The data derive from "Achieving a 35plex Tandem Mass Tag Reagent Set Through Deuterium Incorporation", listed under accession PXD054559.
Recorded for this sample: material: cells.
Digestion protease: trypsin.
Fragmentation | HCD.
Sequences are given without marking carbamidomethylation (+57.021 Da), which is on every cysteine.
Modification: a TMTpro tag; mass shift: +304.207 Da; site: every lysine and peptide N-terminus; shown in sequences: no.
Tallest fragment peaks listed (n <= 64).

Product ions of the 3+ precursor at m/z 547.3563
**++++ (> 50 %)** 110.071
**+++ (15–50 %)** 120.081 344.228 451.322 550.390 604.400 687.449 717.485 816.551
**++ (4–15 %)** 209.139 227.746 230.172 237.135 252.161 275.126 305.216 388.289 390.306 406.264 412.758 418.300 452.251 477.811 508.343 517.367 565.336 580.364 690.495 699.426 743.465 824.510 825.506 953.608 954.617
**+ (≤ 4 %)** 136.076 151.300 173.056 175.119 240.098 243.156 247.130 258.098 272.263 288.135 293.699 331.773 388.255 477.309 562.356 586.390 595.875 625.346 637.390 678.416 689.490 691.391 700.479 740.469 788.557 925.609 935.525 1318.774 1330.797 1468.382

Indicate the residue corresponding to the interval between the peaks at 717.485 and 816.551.
That is a gap of 99.066, so it matches valine (V) (residue mass 99.068).

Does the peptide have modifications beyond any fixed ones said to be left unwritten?
No reportable modification.

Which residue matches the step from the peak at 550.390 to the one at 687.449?
Gap: 137.059 | Match: histidine (H) | Residue mass: 137.059

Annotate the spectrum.
451.32 y1 +K, 550.39 y2 +V, 687.45 y3 +H, 344.23 y3++, 824.51 y4 +H, 412.76 y4++, 562.36 y7++ +SLV, 418.30 b1 +I, 517.37 b2 +V, 604.40 b3 +S, 717.49 b4 +L, 816.55 b5 +V, 953.61 b6 +H, 477.31 b6++, 586.39 b3-H2O, 390.31 a1, 689.49 a4, 788.56 a5, 209.14 internal VH-CO, 237.14 internal VH, 247.13 internal HH-CO, 275.13 internal HH, 110.07 imm H, 305.22 intact tag, 825.51 y4 13C

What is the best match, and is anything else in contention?
IVSLVHHVK
Match probability: 0.99

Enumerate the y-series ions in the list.
y1, y2, y3, y4 and y7.

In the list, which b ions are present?
b1, b2, b3, b4, b5 and b6.

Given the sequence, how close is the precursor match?
Calc. m/z 547.3550, error +2.5 ppm.

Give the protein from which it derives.
Bcl-2-associated transcription factor 1 (BCLAF1, Q9NYF8), residues 609 to 617.